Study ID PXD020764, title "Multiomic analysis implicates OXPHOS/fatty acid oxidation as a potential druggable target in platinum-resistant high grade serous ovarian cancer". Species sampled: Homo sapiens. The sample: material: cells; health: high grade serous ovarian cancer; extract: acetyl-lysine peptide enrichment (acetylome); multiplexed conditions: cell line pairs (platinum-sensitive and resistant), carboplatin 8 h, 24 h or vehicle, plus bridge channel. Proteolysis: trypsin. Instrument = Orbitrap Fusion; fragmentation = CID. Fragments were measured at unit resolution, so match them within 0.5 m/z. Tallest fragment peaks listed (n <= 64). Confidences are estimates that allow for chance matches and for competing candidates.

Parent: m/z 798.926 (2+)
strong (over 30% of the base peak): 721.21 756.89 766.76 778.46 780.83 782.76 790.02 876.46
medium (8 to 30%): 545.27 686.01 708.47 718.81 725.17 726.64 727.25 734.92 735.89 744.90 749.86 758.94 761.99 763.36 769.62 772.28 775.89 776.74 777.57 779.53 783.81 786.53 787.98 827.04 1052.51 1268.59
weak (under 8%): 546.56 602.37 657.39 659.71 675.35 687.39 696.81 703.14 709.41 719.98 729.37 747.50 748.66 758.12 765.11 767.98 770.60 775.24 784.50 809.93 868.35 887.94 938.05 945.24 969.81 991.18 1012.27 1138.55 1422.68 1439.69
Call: (+229.16)-VNYDTTESK(+42.01)LR
Match probability: 0.99
Mods: a TMT 6/10/11-plex tag on the N-terminus and acetylation on K9 | Elemental formula: C66[13C]4H114N17[15N]O24 | Matched intensity: 18% | Bonds covered: 4 of 10 | Protein: U1 small nuclear ribonucleoprotein 70 kDa (SNRNP70, P08621) | Residues: 110-120 | Taxon: Homo sapiens | Neutral mass: 1595.837 Da | Residues the ladder does not order: N2-D4, T5-E7, S8-L10
Interpreted peaks: 545.27 y4, 657.39 y5-NH3, 721.21 b4, 790.02 parent-H2O^2, 876.46 y7, 1052.51 b7, 1268.59 y10, 1422.68 b10